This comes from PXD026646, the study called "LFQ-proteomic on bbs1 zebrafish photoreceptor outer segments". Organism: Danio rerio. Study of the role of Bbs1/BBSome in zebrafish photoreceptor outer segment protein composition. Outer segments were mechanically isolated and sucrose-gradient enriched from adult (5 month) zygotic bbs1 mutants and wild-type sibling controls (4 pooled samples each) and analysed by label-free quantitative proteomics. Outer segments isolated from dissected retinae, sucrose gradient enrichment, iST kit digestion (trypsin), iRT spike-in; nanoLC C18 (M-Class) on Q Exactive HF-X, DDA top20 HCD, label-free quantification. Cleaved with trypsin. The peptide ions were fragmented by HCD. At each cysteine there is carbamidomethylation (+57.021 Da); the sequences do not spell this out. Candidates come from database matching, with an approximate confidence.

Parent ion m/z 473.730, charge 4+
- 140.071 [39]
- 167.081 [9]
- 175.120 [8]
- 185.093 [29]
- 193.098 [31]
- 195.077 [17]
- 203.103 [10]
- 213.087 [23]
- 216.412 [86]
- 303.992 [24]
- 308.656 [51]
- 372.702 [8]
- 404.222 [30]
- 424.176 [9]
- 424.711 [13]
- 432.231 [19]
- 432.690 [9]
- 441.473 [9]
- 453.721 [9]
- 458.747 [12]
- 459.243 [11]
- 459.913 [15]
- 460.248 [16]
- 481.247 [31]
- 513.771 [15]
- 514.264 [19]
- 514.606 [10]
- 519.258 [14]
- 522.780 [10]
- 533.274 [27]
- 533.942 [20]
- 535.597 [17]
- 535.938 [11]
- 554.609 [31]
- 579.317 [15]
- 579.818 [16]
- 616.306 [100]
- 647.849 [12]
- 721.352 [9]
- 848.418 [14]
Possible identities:
1) ETGYM[+15.9949]HIQATKPDTAGR (very strong)
Theoretical neutral mass: 1890.8894 Da
Bonds covered: 13 of 16
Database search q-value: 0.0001
Species: Danio rerio
Annotated peaks: 175.120 -> y1, 203.103 -> a2, 213.087 -> b2-H2O, 308.656 -> y6++, 372.702 -> y7++, 404.222 -> y4, 432.231 -> y12+++, 441.473 -> y16++++, 458.747 -> y9++, 481.247 -> y13+++, 513.771 -> y10-H2O++, 514.264 -> y10-NH3++, 519.258 -> y5, 522.780 -> y10++, 535.597 -> y14+++, 554.609 -> y15+++, 579.317 -> y11++, 579.818 -> y11++ isotope, 616.306 -> y6, 647.849 -> y12++, 721.352 -> y13++